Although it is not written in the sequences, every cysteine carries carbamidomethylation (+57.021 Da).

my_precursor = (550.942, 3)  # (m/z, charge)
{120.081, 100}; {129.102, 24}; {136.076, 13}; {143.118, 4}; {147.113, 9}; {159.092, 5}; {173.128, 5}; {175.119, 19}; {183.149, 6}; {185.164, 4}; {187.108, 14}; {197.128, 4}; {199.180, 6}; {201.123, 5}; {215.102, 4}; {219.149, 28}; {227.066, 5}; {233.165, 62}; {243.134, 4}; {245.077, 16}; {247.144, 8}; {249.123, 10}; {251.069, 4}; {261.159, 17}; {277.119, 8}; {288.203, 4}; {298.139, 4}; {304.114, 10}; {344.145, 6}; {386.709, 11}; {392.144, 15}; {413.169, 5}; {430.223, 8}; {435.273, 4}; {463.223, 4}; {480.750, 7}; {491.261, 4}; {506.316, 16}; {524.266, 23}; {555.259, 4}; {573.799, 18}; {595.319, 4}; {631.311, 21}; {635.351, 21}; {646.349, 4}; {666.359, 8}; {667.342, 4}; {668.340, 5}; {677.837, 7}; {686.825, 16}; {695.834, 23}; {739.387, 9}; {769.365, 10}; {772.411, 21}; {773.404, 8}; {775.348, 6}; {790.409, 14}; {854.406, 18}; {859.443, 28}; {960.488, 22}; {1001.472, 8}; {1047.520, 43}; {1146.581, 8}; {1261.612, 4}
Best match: LFEDVSTSHEAFLR
Confidence: 99%
Close rivals: nothing close
Modifications: none
Explained intensity: 68%
Backbone bonds with an ion: 12 of 13
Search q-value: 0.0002
Observed mass: 1649.804 Da
Marked peaks:
imm(F) 120.081
y1 175.119
VS internal 187.108
DV internal 215.102
ED-H2O internal 227.066
a2 233.165
ED internal 245.077
FE-CO internal 249.123
b2 261.159
FE internal 277.119
y2 288.203
EDV internal 344.145
y6²⁺ 386.709
FED internal 392.144
y7²⁺ 430.223
y3 435.273
y8²⁺ 480.750
y9²⁺ 524.266
y10²⁺ 573.799
y11²⁺ 631.311
y5 635.351
y12-H2O²⁺ 686.825
y12²⁺ 695.834
y13²⁺ 769.365
y6 772.411
y7 859.443
y8 960.488
y9 1047.520
y10 1146.581
y11 1261.612

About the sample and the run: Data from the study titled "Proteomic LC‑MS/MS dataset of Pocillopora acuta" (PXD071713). The sample was obtained from Pocillopora acuta. Sample conditions: material: whole larvae (pool of 10); time: planula larva. Cleaved with trypsin. The peptide ions were fragmented by HCD; the mass spectrometer was Q Exactive HF.